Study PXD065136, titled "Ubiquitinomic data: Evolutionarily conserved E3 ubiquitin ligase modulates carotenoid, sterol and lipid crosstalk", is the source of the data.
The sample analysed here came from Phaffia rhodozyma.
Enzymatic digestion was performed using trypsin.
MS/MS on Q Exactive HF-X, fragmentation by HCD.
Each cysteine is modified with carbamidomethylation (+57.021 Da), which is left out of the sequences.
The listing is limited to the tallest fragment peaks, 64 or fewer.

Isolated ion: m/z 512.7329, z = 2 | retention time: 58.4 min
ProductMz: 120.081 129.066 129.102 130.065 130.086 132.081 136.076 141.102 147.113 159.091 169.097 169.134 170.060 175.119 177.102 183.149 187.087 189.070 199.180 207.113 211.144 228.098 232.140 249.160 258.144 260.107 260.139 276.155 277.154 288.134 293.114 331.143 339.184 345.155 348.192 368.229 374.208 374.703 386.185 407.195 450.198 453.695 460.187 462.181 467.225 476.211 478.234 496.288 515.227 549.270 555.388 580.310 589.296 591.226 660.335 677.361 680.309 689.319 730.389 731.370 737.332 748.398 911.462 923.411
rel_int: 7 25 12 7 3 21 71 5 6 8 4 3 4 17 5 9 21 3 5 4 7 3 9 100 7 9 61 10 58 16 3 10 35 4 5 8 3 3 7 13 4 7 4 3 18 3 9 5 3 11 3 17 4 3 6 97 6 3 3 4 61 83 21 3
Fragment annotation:
| m/z | ion |
|---|---|
| 147.113 | y1 |
| 276.155 | y2 |
| 407.195 | y3 |
| 478.234 | y4 |
| 549.270 | y5 |
| 680.309 | y6 |
| 737.332 | y7 |
| 923.411 | y8 |
| 288.134 | b2 |
| 345.155 | b3 |
| 129.102 | y1-H2O |
| 130.086 | y1-NH3 |
| 258.144 | y2-H2O |
| 453.695 | y8-NH3(2+) |
| 260.139 | a2 |
| 260.107 | GMA internal |
| 331.143 | GMAA internal |
| 159.091 | imm W |
First choice: TWGMAAMEK
Est. probability: 0.99
Runners-up: none found
Mods: none | Calculated mass: 1023.4518 Da | Precursor mass error: -0.5 ppm | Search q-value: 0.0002 | Precursor neutral mass: 1023.451 Da | Residues the ladder does not order: none
Apparently also in the isolation window: LYAPLYER [z=2] - y1 175.119, b2 277.154, b3 348.192, y3 467.225, y4 580.310, y5 677.361, y6 748.398, y7 911.462